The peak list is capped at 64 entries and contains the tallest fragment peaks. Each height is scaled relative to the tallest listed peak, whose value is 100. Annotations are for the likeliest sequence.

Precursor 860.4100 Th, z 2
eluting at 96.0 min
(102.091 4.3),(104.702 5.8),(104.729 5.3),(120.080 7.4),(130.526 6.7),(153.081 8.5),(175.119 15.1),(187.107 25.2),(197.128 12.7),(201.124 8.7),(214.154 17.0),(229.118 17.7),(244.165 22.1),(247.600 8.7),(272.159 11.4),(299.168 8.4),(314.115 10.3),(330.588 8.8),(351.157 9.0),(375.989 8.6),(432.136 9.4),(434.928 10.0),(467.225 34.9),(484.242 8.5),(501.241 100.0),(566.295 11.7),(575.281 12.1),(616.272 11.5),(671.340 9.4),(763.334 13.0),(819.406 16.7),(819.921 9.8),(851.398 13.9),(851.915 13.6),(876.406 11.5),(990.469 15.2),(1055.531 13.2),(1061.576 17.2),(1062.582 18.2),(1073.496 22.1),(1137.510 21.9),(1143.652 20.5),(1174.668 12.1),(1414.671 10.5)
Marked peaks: y1+ = 175.119, y4+ = 501.241, y5+ = 616.272, y6+ = 763.334, y7+ = 876.406, y8+ = 990.469, y9+ = 1137.510, b3+ = 299.168, y9-CH4SO+ = 1073.496, y13-CH4SO+ = 1414.671, b5-NH3+ = 467.225, b6-NH3+ = 566.295, a2+ = 214.154, precursor-H2O++ = 851.398, imm F = 120.080
Shortlist:
1. QLGNAVM[+15.9949]NLFDPNDR	99%
Formula: C72H114N22O25S | Precursor error: +0.5 ppm | Explained intensity: 48% | Bond coverage: 8 of 14 | Measured neutral mass: 1718.805 Da | Stretches of unproven order: Q1-G3, N4-V6, P12-D14

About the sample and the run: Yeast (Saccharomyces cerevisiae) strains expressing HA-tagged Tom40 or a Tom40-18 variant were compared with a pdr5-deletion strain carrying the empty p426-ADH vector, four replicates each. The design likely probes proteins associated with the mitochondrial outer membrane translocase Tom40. Sample conditions: organism: Saccharomyces cerevisiae. The proteins were cleaved with trypsin. Precursor fragmentation: HCD.